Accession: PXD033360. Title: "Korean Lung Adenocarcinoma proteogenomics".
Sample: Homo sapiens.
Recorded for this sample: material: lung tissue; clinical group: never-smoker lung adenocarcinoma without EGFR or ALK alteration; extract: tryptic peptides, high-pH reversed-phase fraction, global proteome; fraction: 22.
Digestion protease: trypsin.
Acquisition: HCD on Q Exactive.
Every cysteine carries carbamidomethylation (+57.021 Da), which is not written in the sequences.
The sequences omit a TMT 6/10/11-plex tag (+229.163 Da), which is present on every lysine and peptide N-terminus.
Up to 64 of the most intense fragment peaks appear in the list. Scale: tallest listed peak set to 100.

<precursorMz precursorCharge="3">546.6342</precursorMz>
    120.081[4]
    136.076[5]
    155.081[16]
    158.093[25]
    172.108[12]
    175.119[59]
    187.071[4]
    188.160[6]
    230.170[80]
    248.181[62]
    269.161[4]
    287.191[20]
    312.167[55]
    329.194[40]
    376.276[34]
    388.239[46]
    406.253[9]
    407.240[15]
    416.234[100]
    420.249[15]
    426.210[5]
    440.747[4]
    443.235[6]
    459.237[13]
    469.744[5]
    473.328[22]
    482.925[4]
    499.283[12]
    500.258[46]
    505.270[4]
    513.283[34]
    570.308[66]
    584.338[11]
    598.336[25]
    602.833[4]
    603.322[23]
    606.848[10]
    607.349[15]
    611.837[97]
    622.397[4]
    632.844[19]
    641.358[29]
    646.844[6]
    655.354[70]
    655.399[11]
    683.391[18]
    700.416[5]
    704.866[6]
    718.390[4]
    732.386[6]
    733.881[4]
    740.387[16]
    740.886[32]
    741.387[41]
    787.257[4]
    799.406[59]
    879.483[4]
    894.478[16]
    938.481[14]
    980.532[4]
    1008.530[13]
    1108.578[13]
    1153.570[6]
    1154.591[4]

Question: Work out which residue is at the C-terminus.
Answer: Arginine, i.e. R.

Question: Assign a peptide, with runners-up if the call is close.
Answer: {"GEPGLRGEIGNPGR": "99%"}

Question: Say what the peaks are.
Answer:
155.081  PG internal
158.093  y1-NH3
175.119  y1
187.071  GE internal
230.170  intact tag
287.191  b1
312.167  y3-NH3
329.194  y3
388.239  a2
416.234  b2
420.249  b6++
426.210  y4-NH3
443.235  y4
469.744  y9-NH3++
500.258  y5
513.283  b3
570.308  b4
598.336  b10++
602.833  y12-H2O++
603.322  y12-NH3++
611.837  y12++
646.844  b11-NH3++
655.354  b11++
655.399  a5
683.391  b5
732.386  b13++
799.406  y8
879.483  b7-NH3
938.481  y9-NH3
1008.530  b8-NH3
1108.578  y11-NH3

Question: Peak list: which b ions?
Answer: b1, b2, b3, b4, b5, b6, b10, b11 and b13.

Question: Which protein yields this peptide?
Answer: Collagen alpha-2(I) chain (COL1A2, P08123), residues 658 to 671.